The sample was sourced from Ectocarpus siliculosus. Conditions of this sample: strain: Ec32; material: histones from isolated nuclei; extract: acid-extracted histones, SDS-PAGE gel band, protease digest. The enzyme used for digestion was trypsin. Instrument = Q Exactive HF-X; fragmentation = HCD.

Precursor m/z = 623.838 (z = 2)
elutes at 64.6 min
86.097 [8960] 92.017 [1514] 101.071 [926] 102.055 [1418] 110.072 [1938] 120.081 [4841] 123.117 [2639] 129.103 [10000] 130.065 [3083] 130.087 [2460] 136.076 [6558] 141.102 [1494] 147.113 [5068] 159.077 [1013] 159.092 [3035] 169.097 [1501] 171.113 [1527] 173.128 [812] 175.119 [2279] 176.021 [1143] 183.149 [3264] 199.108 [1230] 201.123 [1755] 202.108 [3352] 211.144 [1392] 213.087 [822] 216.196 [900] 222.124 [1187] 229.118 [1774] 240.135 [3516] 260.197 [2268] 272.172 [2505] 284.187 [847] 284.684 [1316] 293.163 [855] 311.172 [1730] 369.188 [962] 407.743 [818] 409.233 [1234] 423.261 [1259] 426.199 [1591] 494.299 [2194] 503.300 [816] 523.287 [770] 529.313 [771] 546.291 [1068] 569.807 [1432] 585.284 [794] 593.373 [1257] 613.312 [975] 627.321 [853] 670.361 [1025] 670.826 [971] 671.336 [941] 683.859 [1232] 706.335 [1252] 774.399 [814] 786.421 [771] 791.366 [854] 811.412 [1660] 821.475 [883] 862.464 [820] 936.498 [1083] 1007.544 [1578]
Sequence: [-17.0265]-QKADDLVAYIK - 0.99
Theoretical neutral mass: 1245.6605 Da | Cleavages seen: 7 of 10 | Protein: Uncharacterized protein (Esi_0283_0013, D8LK88) | Protein positions: 316-326 | Organism: Ectocarpus siliculosus | Observed mass: 1245.661 Da
Labelled peaks: immonium L/I = 86.097 | immonium Q = 101.071 | y1-H2O = 129.103 | y1-NH3 = 130.087 | immonium Y = 136.076 | y1 = 147.113 | b2-H2O = 222.124 | b2 = 240.135 | y2 = 260.197 | b3-H2O = 293.163 | b3 = 311.172 | y3 = 423.261 | b4 = 426.199 | y4 = 494.299 | y7 = 821.475 | y8 = 936.498 | y9 = 1007.544